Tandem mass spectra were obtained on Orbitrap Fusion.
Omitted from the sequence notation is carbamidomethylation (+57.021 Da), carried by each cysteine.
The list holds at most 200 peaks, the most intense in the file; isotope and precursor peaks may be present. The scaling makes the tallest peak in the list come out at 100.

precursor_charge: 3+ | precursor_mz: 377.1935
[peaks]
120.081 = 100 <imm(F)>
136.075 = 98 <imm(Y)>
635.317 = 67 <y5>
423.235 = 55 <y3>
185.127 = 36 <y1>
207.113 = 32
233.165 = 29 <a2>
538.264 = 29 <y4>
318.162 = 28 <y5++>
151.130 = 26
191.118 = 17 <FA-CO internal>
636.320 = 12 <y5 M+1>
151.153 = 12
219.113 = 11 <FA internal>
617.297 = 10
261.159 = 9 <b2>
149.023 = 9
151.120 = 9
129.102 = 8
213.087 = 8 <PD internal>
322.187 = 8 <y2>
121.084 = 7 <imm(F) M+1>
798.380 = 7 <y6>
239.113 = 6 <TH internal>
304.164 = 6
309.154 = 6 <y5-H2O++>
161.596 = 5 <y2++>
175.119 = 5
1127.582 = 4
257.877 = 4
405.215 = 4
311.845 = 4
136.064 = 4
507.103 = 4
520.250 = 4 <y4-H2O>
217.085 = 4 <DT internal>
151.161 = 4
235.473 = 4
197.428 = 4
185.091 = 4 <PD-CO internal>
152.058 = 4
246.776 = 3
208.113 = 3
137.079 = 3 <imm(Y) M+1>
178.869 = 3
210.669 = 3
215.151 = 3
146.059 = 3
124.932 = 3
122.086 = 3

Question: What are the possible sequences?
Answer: LFAYPDTHR(+10.01)
How sure: 0.99

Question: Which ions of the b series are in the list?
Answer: b2.

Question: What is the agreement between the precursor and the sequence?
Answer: With a calculated m/z of 377.1937, the error comes to -0.4 ppm.

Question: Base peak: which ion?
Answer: m/z 120.081 is labelled imm(F), which refers to the immonium ion of phenylalanine.

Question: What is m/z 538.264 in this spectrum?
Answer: m/z 538.264 = y4; the last 4 residues (DTHR), charge 1+.